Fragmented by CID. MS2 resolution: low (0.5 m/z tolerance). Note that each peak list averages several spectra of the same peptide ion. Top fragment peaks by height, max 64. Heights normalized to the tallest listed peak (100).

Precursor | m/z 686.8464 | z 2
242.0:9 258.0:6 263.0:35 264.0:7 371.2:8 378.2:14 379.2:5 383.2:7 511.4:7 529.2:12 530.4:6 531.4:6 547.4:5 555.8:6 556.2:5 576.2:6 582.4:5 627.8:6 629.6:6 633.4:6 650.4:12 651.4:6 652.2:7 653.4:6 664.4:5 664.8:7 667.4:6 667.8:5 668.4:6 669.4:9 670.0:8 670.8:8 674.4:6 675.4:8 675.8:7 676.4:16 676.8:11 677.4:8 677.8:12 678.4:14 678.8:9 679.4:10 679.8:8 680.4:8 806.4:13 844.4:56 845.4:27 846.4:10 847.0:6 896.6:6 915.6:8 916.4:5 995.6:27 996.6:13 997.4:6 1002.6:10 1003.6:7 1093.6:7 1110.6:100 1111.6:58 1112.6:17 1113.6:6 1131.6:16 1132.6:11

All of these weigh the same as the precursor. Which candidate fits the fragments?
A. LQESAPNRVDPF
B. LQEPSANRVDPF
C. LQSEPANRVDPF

A, LQESAPNRVDPF.

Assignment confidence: near certain
Assigned peaks: b2 = 242.0, y2 = 263.0, b3 = 371.2, y3 = 378.2, b5-18 = 511.4, b5 = 529.2, y5 = 633.4, precursor-18(2+) = 677.8, y7 = 844.4, y7 13C = 845.4, b8 = 896.6, y8 = 915.6, y8 13C = 916.4, b9 = 995.6, b9 13C = 996.6, y9 = 1002.6, y9 13C = 1003.6, b10-17 = 1093.6, b10 = 1110.6, b10 13C = 1111.6, y10 = 1131.6, y10 13C = 1132.6